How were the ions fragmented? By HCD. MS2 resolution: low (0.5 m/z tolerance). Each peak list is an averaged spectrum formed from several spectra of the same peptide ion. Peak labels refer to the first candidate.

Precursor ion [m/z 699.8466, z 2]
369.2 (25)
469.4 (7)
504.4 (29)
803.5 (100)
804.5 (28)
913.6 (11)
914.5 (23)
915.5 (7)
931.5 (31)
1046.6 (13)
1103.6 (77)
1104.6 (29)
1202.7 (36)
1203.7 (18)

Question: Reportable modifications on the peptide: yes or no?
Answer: No, there is none to report.

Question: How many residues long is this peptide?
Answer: 13 residues.

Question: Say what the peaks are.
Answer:
  504.4 y4
  803.5 y7
  931.5 y8
  1046.6 y9
  1103.6 y10
  1202.7 y11
  913.6 y8-H2O
  914.5 y8-NH3
  804.5 y7 M+1
  915.5 y8-NH3 M+1
  1104.6 y10 M+1
  1203.7 y11 M+1

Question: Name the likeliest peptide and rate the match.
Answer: VPVGDQPSDIESR
Certainty: near certain
Competing matches: none close

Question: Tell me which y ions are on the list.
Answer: y4, y7, y8, y9, y10 and y11.

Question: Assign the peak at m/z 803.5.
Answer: The annotation at m/z 803.5 is y7, which stands for the last 7 residues (PSDIESR), charge 1+.

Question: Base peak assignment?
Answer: m/z 803.5 is assigned as y7, that is, the last 7 residues (PSDIESR), charge 1+.